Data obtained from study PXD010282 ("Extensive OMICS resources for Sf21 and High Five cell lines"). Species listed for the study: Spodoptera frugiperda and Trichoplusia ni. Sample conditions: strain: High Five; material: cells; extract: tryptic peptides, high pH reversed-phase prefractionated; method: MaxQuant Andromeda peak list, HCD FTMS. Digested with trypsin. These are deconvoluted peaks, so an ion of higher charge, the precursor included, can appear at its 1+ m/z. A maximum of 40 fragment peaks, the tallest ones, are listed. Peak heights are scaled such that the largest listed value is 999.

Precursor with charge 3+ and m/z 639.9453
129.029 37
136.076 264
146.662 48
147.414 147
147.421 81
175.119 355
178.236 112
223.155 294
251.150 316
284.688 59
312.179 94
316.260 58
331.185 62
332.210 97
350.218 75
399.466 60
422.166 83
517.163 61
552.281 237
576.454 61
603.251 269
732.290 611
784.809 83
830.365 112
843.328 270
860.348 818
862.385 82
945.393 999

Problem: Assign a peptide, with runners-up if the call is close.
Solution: HLVSDYDDIQEC[+57.0215]MHR
Probability correct: 99%

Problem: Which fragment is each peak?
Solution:
m/z 136.076: imm. Y
m/z 175.119: y1
m/z 223.155: a2
m/z 251.150: b2
m/z 312.179: y2
m/z 332.210: b3-H2O
m/z 350.218: b3
m/z 422.166: y6-NH3 2+
m/z 552.281: b5
m/z 603.251: y4
m/z 732.290: y5
m/z 784.809: y12 2+
m/z 830.365: b7
m/z 843.328: y6-NH3
m/z 860.348: y6
m/z 945.393: b8

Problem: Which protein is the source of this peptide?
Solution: Kinesin-like protein Klp98A (LOC118275396, A0A9R0EVB7, Spodoptera frugiperda), residues 186 to 200 (shared; other genes: 2).